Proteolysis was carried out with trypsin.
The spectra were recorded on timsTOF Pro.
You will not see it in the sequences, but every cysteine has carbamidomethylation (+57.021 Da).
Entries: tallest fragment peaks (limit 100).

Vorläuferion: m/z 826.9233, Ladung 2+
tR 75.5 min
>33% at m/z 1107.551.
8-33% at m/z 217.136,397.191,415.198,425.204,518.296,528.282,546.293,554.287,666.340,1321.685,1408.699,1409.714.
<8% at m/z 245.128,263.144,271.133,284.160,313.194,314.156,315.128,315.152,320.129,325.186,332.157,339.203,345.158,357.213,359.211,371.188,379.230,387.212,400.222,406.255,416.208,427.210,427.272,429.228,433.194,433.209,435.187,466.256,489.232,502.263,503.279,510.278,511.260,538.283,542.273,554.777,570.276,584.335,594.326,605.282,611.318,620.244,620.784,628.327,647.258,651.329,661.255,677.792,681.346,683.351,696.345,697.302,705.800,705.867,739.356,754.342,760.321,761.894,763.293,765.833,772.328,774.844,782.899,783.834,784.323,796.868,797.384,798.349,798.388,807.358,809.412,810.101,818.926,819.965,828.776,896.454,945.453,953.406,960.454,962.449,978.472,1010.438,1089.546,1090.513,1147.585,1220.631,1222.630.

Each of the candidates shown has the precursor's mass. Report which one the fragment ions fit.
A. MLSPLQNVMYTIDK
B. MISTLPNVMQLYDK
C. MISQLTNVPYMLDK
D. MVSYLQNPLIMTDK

MISTLPNVMQLYDK (B). Looking at matched b and y ions, we get 3 for A, 13 for B, 4 for C and 1 for D.

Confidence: very high
Ion assignments:
y3+	425.20
y4+	538.28
y5+	666.34
y6+	797.38
y7+	896.45
y9+	1107.55
y9++	554.29
y10+	1220.63
y11+	1321.69
y12+	1408.70
b2+	245.13
b4+	433.21
b5+	546.29
y9-H2O+	1089.55
y9-NH3+	1090.51
y12-NH3++	696.35
b3-H2O+	314.16
b4-H2O+	415.20
b5-H2O+	528.28
a2+	217.14
a5+	518.30
int. LPN	325.19
int. NVM	345.16
int. PNVMQL	683.35
y12+ 13C	1409.71